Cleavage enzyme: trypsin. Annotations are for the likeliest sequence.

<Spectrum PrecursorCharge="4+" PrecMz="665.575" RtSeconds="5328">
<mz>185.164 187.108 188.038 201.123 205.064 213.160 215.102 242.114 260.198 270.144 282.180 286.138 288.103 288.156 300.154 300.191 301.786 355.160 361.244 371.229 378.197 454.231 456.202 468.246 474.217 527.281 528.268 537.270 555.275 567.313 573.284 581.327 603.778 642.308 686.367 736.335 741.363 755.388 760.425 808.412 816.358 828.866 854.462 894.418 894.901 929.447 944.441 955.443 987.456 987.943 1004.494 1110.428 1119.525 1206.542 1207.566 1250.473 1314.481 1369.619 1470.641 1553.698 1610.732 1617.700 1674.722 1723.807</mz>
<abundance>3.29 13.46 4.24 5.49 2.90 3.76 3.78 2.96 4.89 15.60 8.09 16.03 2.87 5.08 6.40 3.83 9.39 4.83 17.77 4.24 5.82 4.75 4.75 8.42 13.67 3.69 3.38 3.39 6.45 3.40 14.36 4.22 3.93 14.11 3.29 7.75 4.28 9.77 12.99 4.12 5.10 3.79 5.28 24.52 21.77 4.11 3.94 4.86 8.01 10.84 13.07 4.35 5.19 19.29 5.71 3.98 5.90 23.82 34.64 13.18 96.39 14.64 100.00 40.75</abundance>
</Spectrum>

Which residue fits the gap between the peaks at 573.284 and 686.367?
The observed gap, 113.083, agrees with the residue mass of leucine or isoleucine (L/I), 113.084.

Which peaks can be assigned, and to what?
185.164 (int(VL-CO)), 187.108 (int(SV)), 201.123 (int(SL)), 205.064 (int(GM(+15.99))), 213.160 (int(VL)), 215.102 (int(DV)), 260.198 (y2), 270.144 (b3-H2O), 282.180 (int(VLS-H2O)), 286.138 (int(ADV)), 288.156 (b3), 300.154 (int(LAD)), 300.191 (int(VLS)), 361.244 (y3), 456.202 (b5-H2O), 474.217 (b5), 555.275 (b6-H2O), 573.284 (b6), 603.778 (y10++), 686.367 (b7), 755.388 (b8-H2O), 760.425 (y6), 828.866 (y14-H2O++), 854.462 (b9-H2O), 894.418 (y15++), 987.456 (y17++), 1004.494 (y8), 1119.525 (y9), 1206.542 (y10), 1369.619 (y11), 1553.698 (y13-CH4SO), 1610.732 (y14-CH4SO), 1617.700 (y13), 1674.722 (y14), 1723.807 (y15-CH4SO)

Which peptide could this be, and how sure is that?
* SSLADVLSVIGM(+15.99)TYSDEDRQDTLK: 0.99

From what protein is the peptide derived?
26S proteasome regulatory subunit RPN1 (SMACR_04798, A0A8S9A7L0), residues 123 to 146.

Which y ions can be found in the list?
y2, y3, y6, y8, y9, y10, y11, y13, y14, y15 and y17.

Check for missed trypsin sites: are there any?
It contains 1, located after R19.